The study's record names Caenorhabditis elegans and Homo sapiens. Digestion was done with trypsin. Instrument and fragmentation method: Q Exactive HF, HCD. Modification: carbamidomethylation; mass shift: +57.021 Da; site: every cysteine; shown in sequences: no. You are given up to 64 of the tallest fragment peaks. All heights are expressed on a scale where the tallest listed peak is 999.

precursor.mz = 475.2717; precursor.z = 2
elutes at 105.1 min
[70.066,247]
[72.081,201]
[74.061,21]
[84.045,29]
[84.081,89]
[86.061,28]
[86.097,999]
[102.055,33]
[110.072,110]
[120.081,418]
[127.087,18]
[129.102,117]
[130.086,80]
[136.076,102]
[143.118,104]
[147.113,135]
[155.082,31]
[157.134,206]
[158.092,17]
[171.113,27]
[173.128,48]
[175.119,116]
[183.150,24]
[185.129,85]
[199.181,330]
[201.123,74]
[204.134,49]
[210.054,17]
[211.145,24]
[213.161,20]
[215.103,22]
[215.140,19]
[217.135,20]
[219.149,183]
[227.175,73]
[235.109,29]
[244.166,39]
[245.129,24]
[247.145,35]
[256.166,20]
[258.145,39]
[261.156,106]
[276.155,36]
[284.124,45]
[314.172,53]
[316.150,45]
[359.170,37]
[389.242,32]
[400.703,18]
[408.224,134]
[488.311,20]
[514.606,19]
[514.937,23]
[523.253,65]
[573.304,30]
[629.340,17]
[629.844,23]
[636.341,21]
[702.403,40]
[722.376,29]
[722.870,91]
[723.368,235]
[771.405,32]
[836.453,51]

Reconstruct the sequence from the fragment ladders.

From precursor m/z 475.2717 and charge 2+, the neutral mass comes to 948.529 Da.

Here is the y series, read from the C-terminus and starting from water plus a proton (19.018):
y1 147.113: +128.095 = K
y2 204.134: +57.021 = G
y3 261.156: +57.022 = G
y4 408.224: +147.068 = F
y5 523.253: +115.029 = D
y6 636.341: +113.088 = L/I
y7 723.368: +87.027 = S
y8 836.453: +113.085 = L/I
Delta (MH+ - last y): 113.08 = L/I

The peptide in the match is ILSIDFGGK, at 948.528 Da by calculation. Note that the steps do not separate L from I.

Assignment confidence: near certain, 99%
Assignments:
147.113: y(1)
204.134: y(2)
261.156: y(3)
408.224: y(4)
523.253: y(5)
636.341: y(6)
723.368: y(7)
836.453: y(8)
227.175: b(2)
129.102: y(1)-H2O
130.086: y(1)-NH3
199.181: a(2)
173.128: int(LS-CO)
201.123: int(LS)
316.150: int(SID)
84.081: immonium K-NH3
86.097: immonium L/I
120.081: immonium F